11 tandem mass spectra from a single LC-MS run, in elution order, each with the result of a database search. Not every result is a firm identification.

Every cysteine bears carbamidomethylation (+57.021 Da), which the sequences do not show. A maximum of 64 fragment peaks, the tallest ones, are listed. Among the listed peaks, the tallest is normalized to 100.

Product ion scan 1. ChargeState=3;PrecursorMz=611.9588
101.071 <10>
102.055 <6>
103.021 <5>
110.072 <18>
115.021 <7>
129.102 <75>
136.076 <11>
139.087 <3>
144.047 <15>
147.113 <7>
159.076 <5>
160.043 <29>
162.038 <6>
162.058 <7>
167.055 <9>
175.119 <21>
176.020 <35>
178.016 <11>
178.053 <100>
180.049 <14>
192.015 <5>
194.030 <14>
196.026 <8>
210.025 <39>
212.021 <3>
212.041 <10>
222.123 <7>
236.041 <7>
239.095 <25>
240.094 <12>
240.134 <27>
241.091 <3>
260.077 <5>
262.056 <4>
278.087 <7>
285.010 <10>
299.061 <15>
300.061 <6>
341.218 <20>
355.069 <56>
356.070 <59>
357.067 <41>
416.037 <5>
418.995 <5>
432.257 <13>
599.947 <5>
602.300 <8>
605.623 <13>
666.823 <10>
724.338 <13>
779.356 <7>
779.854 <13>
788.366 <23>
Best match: none found

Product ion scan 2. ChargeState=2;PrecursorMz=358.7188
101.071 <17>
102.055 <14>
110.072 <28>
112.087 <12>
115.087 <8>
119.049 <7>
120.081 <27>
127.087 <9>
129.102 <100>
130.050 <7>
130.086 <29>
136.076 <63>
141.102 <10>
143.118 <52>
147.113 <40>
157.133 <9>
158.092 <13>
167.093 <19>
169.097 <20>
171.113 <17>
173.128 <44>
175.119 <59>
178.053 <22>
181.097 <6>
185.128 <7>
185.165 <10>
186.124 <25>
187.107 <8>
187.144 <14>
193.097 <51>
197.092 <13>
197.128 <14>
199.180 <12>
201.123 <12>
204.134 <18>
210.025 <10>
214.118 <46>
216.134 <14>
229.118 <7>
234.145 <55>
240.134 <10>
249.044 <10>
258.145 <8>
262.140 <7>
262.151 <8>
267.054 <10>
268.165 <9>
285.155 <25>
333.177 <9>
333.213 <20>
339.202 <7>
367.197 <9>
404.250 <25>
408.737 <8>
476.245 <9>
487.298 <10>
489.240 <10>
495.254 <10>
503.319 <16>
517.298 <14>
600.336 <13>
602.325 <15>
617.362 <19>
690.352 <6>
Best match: VNAVVSK, 0.55; else VNVAVSK, 0.35
The evidence is split between these peptides.
Marked peaks, assuming the first: 129.10 is y_1-H2O, 130.09 is y_1-NH3, 147.11 is y_1, 186.12 is a_2, 197.09 is b_2-NH3, 214.12 is b_2, 216.13 is y_2-H2O, 234.15 is y_2, 285.16 is b_3, 333.21 is y_3, 367.20 is b_4-NH3, 503.32 is y_5, 600.34 is y_6-NH3, 617.36 is y_6

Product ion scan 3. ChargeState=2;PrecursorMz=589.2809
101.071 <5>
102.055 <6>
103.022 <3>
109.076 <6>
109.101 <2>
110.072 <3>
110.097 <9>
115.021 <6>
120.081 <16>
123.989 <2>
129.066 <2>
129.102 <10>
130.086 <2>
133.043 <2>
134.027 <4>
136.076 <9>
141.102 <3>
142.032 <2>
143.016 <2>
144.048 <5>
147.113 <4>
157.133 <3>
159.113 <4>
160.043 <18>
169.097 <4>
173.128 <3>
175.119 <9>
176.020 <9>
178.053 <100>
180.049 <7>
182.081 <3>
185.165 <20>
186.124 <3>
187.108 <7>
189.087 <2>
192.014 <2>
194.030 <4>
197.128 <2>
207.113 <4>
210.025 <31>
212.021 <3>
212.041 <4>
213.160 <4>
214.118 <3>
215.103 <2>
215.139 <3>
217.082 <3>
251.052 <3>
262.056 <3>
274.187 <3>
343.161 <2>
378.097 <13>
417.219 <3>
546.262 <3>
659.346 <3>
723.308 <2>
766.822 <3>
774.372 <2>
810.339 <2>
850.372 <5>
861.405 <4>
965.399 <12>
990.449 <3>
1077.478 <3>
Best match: VSESDLENQR as its M+1 isotope, 0.90
Marked peaks: 101.07 is imm(Q), 102.06 is imm(E), 159.11 is a_2, 169.10 is b_2-H2O, 175.12 is y_1, 187.11 is b_2, 417.22 is y_3, 546.26 is y_4, 659.35 is y_5, 774.37 is y_6, 861.41 is y_7, 990.45 is y_8, 1077.48 is y_9

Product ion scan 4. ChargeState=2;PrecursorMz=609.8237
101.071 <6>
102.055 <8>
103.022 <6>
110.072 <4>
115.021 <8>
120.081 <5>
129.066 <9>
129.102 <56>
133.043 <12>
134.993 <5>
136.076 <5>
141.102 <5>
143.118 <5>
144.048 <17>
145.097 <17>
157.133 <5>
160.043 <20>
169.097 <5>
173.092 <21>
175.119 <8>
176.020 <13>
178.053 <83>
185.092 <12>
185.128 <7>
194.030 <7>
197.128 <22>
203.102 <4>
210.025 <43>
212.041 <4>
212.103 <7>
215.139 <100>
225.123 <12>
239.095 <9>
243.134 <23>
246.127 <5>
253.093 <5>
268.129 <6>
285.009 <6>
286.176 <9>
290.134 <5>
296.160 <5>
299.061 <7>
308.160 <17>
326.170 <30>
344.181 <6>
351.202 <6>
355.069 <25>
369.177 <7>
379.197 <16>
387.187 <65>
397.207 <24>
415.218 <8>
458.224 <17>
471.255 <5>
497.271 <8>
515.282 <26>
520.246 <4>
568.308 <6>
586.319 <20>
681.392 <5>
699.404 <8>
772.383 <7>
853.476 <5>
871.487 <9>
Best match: none found

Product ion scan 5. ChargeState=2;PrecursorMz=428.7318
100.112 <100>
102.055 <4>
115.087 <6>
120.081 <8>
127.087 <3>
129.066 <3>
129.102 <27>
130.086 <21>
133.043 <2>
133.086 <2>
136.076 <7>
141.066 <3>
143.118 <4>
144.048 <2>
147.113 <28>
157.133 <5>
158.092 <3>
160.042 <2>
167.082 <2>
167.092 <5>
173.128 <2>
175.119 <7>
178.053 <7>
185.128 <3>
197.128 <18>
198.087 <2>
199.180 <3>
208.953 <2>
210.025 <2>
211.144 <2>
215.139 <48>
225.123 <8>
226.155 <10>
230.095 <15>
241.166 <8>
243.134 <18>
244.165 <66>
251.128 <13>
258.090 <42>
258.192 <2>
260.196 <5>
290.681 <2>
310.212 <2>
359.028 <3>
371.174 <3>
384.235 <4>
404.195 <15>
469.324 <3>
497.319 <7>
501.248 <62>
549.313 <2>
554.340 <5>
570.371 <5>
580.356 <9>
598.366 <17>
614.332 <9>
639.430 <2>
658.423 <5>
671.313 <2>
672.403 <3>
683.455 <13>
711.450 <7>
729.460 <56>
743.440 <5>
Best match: ELIPCPK, 0.90
Marked peaks: 102.06 is a_1, 129.10 is y_1-H2O, 130.09 is y_1-NH3, 133.04 is imm(C(cam)), 147.11 is y_1, 215.14 is a_2, 225.12 is b_2-H2O, 226.16 is y_2-H2O, 243.13 is b_2, 244.17 is y_2, 251.13 is y_4(2+), 371.17 is internal-IPC, 404.20 is y_3, 501.25 is y_4, 614.33 is y_5

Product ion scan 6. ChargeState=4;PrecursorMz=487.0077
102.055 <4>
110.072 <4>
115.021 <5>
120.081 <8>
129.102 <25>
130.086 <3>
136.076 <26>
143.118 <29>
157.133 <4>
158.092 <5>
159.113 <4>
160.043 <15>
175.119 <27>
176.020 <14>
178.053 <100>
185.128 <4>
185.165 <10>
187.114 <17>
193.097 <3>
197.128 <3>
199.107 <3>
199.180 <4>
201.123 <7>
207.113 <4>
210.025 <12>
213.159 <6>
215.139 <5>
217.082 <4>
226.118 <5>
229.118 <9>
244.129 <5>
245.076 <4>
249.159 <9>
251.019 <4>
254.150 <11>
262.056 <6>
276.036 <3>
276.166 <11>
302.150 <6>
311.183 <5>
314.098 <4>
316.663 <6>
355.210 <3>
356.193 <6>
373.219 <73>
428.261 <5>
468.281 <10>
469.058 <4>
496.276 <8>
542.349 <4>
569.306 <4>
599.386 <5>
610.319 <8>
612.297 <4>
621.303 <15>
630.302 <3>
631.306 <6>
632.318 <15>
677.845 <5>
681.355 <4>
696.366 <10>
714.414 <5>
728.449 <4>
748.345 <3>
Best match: unidentified

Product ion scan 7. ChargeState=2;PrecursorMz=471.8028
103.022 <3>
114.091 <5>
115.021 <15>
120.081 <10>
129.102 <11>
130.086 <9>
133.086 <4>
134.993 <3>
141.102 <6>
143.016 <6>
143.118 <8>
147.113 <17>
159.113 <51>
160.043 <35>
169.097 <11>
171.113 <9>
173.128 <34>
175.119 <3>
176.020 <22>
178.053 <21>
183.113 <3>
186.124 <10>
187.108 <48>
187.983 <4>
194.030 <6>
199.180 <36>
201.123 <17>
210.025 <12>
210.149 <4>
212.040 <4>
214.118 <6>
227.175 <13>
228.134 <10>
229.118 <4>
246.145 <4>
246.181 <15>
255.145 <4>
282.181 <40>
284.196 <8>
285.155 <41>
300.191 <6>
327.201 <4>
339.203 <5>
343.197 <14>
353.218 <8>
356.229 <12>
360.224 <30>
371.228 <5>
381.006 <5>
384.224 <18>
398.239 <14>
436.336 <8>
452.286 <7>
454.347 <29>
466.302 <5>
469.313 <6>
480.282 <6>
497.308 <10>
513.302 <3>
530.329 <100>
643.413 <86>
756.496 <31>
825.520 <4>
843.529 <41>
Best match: VSIIGLNVK, 0.99
Marked peaks: 129.10 is y_1-H2O, 130.09 is y_1-NH3, 143.12 is internal-IG-CO, 147.11 is y_1, 159.11 is a_2, 169.10 is b_2-H2O, 171.11 is internal-IG, 173.13 is internal-SI-CO, 183.11 is internal-SI-H2O, 186.12 is internal-NV-CO, 187.11 is b_2, 199.18 is internal-II-CO, 201.12 is internal-SI, 214.12 is internal-NV, 227.18 is internal-II, 228.13 is internal-LN, 246.18 is y_2, 282.18 is b_3-H2O, 284.20 is internal-IIG, 285.16 is internal-GLN, 300.19 is b_3, 327.20 is internal-LNV, 343.20 is y_3-NH3, 360.22 is y_3, 371.23 is internal-SIIG, 384.22 is internal-GLNV, 398.24 is internal-IGLN, 452.29 is b_5-H2O, 513.30 is y_5-NH3, 530.33 is y_5, 643.41 is y_6, 756.50 is y_7, 825.52 is y_8-H2O, 843.53 is y_8

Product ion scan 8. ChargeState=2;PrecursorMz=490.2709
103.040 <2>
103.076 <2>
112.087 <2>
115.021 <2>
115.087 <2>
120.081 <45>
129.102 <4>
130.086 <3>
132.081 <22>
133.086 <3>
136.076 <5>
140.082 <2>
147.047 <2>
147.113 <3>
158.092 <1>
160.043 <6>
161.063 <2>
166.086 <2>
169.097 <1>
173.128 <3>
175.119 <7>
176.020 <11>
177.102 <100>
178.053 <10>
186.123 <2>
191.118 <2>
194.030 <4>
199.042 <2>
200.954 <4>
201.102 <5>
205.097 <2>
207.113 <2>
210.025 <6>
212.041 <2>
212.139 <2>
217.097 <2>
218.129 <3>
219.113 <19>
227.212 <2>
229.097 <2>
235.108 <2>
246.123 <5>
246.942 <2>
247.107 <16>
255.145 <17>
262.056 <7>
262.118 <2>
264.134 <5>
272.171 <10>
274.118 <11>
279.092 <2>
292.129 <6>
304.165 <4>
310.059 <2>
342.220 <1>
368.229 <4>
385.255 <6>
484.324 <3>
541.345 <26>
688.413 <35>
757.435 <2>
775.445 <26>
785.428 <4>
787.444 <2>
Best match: unassigned

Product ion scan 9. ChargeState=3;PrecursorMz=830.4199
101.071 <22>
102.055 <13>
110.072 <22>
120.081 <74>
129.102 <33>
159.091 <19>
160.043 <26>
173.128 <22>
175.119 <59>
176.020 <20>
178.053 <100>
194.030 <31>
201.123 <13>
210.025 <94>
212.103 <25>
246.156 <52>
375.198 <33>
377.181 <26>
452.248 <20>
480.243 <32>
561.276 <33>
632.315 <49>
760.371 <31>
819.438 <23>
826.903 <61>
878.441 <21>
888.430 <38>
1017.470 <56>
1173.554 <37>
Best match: VGTFFTLAPPEGVGVEQQAWEAR, 0.90
Marked peaks: 101.07 is imm(Q), 102.06 is imm(E), 120.08 is imm(F), 129.10 is a_2, 159.09 is imm(W), 175.12 is y_1, 246.16 is y_2, 375.20 is y_3, 480.24 is internal-PPEGV, 561.28 is y_4, 632.32 is y_5, 760.37 is y_6, 819.44 is b_8-H2O, 826.90 is y_15(2+), 888.43 is y_7, 1017.47 is y_8, 1173.55 is y_10

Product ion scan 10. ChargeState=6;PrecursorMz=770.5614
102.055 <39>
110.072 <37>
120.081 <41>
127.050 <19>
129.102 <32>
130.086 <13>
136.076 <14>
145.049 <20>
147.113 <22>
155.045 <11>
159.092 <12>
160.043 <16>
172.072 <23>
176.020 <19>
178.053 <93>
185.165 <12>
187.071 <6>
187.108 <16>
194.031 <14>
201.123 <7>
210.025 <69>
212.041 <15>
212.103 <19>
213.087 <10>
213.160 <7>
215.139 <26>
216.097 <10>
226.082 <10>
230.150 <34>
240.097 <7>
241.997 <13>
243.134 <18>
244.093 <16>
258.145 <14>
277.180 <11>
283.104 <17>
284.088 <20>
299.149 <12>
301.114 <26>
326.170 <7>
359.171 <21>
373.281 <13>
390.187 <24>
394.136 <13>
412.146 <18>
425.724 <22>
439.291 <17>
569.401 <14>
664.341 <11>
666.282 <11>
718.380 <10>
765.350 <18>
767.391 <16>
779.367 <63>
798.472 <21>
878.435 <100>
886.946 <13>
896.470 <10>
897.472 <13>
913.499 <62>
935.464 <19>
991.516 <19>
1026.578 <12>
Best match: no reliable match

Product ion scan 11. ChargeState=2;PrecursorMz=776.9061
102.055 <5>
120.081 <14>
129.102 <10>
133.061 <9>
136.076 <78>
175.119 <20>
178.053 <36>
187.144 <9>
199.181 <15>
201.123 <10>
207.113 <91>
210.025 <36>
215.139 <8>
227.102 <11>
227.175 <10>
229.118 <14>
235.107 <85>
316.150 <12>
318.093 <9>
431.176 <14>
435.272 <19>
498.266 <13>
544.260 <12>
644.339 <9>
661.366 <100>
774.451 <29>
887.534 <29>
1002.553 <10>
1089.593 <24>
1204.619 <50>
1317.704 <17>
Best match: no peptide assigned

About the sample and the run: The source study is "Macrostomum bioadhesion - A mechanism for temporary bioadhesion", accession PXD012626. Sample source (organism): Macrostomum lignano. Sample conditions: strain: DV1; material: adhesive footprints. Proteins were digested with trypsin. Instrument: Q Exactive, HCD.